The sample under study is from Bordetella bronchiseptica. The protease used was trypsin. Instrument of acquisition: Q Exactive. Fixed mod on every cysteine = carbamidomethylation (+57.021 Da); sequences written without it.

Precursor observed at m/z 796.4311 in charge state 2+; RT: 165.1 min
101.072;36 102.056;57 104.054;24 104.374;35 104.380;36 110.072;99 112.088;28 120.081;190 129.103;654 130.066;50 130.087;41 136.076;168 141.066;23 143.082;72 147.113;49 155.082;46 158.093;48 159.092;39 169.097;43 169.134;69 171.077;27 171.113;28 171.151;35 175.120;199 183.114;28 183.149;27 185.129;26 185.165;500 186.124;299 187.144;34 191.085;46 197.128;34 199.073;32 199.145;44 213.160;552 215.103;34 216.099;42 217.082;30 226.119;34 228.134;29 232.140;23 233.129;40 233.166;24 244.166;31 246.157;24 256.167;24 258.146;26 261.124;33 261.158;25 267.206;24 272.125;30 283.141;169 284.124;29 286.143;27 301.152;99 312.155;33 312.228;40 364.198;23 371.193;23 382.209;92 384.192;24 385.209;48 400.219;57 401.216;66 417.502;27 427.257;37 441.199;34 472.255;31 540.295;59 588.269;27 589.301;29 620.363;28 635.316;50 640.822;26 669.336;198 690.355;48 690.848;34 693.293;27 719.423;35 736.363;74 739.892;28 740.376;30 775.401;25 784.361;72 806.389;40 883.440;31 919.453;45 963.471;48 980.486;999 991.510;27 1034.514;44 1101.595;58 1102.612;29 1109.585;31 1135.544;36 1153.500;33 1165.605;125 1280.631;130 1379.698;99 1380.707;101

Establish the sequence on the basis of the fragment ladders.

At charge 2+, a precursor m/z of 796.4311 gives a neutral mass of 1590.848 Da.

y ladder, read from the C-terminal end, beginning with water plus a proton (19.018):
y1 175.120: +156.102 = R
y2 246.157: +71.037 = A
y4 540.295: +294.138 = perhaps F + F
y5 669.336: +129.041 = E
y6 784.361: +115.025 = D
y7 883.440: +99.079 = V
y8 980.486: +97.046 = P
y10 1165.605: +185.119 = a gap, perhaps G + K
y11 1280.631: +115.026 = perhaps D
y12 1379.698: +99.067 = V
Subtract the last y ion from the whole peptide (MH+): 212.16 = a gap, perhaps L/I + V

b ions in order from the N-terminus, measured from a proton (1.007):
b2 213.160: +212.153 = a gap, perhaps L/I + V
b3 312.228: +99.068 = V
b4 427.257: +115.029 = perhaps D

The steps fix {212.153}V{115.029}{185.119}PVDE{294.138}AR, where a mass stands for residues that they leave open.

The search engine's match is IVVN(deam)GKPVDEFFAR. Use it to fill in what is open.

The gap of 212.153 is IV, calculated 212.152.
The gap of 115.029 is N(deam), calculated 115.027.
The gap of 185.119 is GK, calculated 185.116.
The gap of 294.138 is FF, calculated 294.137.
The peptide's calculated mass is 1590.841 Da.

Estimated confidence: firm
Matched peaks: y1 at 175.120; y2 at 246.157; y4 at 540.295; y5 at 669.336; y6 at 784.361; y7 at 883.440; y8 at 980.486; y10 at 1165.605; y11 at 1280.631; y11^2+ at 640.822; y12 at 1379.698; y12^2+ at 690.355; y13^2+ at 739.892; b2 at 213.160; b3 at 312.228; b4 at 427.257; y1-17 at 158.093; y8-17 at 963.471; a2 at 185.165; int(PV-28) at 169.134; int(VV-28) at 171.151; int(GK) at 186.124; int(PV) at 197.128; int(VV) at 199.145; int(VN(deam)) at 215.103; int(VN(deam)G) at 272.125; int(N(deam)GK) at 301.152; int(PVD) at 312.155; int(VVN(deam)G) at 371.193; int(VN(deam)GK) at 400.219; int(PVDE) at 441.199; int(PVDEF) at 588.269; immonium E at 102.056; immonium R-17 at 112.088; immonium F at 120.081; y12 iso1 at 1380.707